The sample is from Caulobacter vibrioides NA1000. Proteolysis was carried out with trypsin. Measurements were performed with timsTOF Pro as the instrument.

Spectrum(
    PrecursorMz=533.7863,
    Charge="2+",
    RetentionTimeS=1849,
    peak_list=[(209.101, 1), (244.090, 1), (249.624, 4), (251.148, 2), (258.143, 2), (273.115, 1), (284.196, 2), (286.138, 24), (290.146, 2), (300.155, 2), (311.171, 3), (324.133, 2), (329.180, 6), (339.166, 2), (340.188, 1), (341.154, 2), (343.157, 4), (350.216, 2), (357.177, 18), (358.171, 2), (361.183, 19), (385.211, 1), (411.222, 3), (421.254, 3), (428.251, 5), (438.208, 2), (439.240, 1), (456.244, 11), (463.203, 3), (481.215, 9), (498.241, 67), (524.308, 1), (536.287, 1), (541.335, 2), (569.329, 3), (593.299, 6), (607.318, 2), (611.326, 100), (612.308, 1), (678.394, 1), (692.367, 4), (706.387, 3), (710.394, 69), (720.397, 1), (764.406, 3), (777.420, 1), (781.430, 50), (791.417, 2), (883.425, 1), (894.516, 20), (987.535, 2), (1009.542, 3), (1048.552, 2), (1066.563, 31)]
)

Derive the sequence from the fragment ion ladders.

The precursor has m/z 533.7863 and charge 2+, which gives a neutral mass of 1065.558 Da.

y fragments, read from the C-terminus, starting with one water and one proton (19.018):
y2 290.146: +271.128 = a gap, perhaps D + R
y3 361.183: +71.037 = A
y4 498.241: +137.058 = H
y5 611.326: +113.085 = L/I
y6 710.394: +99.068 = V
y7 781.430: +71.036 = A
y8 894.516: +113.086 = L/I
y9 1009.542: +115.026 = D
From the last y ion to the whole peptide (MH+): 57.02 = G

With a proton (1.007) as the starting point, the b ladder from the N-terminus reads:
b ion 286.138: +285.131 = a gap, perhaps E + R, or V + W
b ion 357.177: +71.039 = A
b ion 456.244: +99.067 = V
b ion 569.329: +113.085 = L/I
b ion 706.387: +137.058 = H
b ion 777.420: +71.033 = A
What is left from the last b ion to MH+ less water: 271.13 = a gap, perhaps D + R

That gives GDLAVLHA<gap 271.128>; these steps do not settle the rest. I and L are not distinguished.

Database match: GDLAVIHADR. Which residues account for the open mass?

- DR: calculated 271.128, observed 271.128
Whole peptide: calculated 1065.557 Da, measured 1065.558.

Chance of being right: 99%
Fragment assignments: {"y2": 290.146, "y3": 361.183, "y4": 498.241, "y5": 611.326, "y6": 710.394, "y7": 781.430, "y8": 894.516, "y9": 1009.542, "b3": 286.138, "b4": 357.177, "b5": 456.244, "b6": 569.329, "b7": 706.387, "b8": 777.420, "y4-NH3": 481.215, "y7-NH3": 764.406, "b4-H2O": 339.166, "a3": 258.143, "a4": 329.180, "a5": 428.251, "a6": 541.335, "a7": 678.394, "precursor": 1066.563, "internal HA": 209.101, "internal IH": 251.148, "internal LAV": 284.196, "internal DLA": 300.155, "internal VIH": 350.216, "internal AVIH": 421.254}